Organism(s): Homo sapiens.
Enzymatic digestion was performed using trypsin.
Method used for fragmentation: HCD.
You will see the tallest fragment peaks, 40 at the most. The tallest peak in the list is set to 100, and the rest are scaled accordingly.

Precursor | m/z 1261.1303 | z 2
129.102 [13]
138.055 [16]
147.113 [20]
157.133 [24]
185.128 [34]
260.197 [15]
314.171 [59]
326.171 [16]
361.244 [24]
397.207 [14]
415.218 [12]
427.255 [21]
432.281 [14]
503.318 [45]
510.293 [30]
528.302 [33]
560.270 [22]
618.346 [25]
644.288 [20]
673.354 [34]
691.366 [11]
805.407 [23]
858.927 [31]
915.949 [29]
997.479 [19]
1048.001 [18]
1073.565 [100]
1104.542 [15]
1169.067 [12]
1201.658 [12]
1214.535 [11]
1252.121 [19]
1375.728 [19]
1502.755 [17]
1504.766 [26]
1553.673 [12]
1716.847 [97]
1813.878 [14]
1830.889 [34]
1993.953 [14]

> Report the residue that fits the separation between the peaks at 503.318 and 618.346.
The residue matching the gap of 115.028 is aspartate (D), residue mass 115.027.

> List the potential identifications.
AIQ(+0.98)LTYNPDESSKPNMIDAATLK
Estimated probability: 99%

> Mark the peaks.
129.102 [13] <y1-H2O>
138.055 [16] <none>
147.113 [20] <y1>
157.133 [24] <a2>
185.128 [34] <b2>
260.197 [15] <y2>
314.171 [59] <b3>
326.171 [16] <none>
361.244 [24] <y3>
397.207 [14] <none>
415.218 [12] <none>
427.255 [21] <b4>
432.281 [14] <y4>
503.318 [45] <y5>
510.293 [30] <b5-H2O>
528.302 [33] <b5>
560.270 [22] <none>
618.346 [25] <y6>
644.288 [20] <internal PDESSK>
673.354 [34] <b6-H2O>
691.366 [11] <b6>
805.407 [23] <b7>
858.927 [31] <y16^2>
915.949 [29] <y17^2>
997.479 [19] <y18^2>
1048.001 [18] <y19^2>
1073.565 [100] <y10>
1104.542 [15] <y20^2>
1169.067 [12] <y21^2>
1201.658 [12] <y11>
1214.535 [11] <none>
1252.121 [19] <prec-H2O^2>
1375.728 [19] <y13>
1502.755 [17] <none>
1504.766 [26] <y14>
1553.673 [12] <none>
1716.847 [97] <y16>
1813.878 [14] <none>
1830.889 [34] <y17>
1993.953 [14] <y18>

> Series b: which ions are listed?
b2, b3, b4, b5, b6 and b7.

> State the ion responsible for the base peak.
That's y10 at m/z 1073.565, in other words the last 10 residues (PNMIDAATLK), charge 1+.

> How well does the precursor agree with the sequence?
Calculated m/z: 1261.1282; error: +1.7 ppm.

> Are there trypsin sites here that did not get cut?
None.